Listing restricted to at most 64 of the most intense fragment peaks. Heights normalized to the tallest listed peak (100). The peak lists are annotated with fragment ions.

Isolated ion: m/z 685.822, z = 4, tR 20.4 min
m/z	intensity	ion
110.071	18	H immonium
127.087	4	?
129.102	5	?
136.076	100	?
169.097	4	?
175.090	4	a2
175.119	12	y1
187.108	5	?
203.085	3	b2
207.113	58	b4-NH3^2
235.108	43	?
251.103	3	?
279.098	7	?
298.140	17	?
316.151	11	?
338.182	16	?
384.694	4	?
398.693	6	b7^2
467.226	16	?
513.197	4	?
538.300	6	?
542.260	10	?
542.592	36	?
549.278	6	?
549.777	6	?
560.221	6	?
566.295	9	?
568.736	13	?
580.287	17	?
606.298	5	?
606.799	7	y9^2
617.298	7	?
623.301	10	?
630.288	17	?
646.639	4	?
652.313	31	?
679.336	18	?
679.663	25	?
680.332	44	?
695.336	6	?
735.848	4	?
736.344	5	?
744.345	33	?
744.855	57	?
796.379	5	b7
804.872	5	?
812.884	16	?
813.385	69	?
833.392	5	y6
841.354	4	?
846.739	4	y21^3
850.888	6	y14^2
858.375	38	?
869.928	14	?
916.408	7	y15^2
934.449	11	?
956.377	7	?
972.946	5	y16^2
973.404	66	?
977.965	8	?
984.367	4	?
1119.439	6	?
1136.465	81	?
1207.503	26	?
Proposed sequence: AMVKDNHLMTDGNTEHLQEC[Propionamide]INR [35%]
Observed mass: 2739.259 Da

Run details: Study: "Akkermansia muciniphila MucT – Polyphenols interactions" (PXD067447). Species of origin: Akkermansia muciniphila ATCC BAA-835. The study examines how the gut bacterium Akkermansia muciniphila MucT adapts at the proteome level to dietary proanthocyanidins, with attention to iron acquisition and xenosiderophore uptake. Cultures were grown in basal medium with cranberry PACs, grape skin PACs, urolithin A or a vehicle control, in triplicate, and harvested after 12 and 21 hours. Experimental condition: strain: MucT (ATCC BAA-835); material: cells; medium: basal medium; treatment: vehicle control; time: 12 h. The peptides result from digestion with trypsin. Instrument: Orbitrap Exploris 480; fragmentation: HCD.